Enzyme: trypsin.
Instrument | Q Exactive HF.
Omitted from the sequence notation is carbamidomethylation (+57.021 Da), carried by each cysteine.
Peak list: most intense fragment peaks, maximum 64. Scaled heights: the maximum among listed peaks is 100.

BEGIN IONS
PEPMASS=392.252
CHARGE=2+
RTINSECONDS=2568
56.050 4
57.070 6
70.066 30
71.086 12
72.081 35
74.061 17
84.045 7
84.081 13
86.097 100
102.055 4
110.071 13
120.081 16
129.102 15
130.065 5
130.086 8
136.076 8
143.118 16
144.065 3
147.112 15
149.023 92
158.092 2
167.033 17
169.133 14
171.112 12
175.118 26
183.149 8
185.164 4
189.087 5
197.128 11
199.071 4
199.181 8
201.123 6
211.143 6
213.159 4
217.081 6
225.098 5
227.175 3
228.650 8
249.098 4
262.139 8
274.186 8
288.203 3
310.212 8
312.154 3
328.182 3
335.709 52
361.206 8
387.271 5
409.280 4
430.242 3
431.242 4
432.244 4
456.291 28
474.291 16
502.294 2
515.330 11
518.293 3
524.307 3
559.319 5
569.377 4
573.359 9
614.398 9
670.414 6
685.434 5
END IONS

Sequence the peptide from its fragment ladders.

The uncharged mass of the precursor at m/z 392.252 (2+) is 782.489 Da.

y series read C-terminus first; origin at water plus a proton (19.018):
y1 147.112: +128.094 = K
y2 262.139: +115.027 = D
y3 361.206: +99.067 = V
y4 474.291: +113.085 = L/I
y5 573.359: +99.068 = V
y6 670.414: +97.055 = P
Remainder from the last y ion to MH+: 113.08 = L/I

b series read N-terminus first; origin at a proton (1.007):
b2 211.143: +210.136 = a gap that fits L/I + P (order open)
b3 310.212: +99.069 = V

Answer: the peptide is LPVLVDK, with calculated mass 782.490 Da. The ladders do not distinguish L from I.

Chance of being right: 99%
Fragment ions: 70.066 = imm. P, 72.081 = imm. V, 84.081 = imm. K-NH3, 86.097 = imm. L/I, 129.102 = y(1)-H2O, 130.086 = y(1)-NH3, 147.112 = y(1), 183.149 = a(2), 211.143 = b(2), 262.139 = y(2), 310.212 = b(3), 335.709 = y(6)^2, 361.206 = y(3), 409.280 = PVLV internal, 474.291 = y(4), 524.307 = PVLVD internal, 573.359 = y(5), 670.414 = y(6)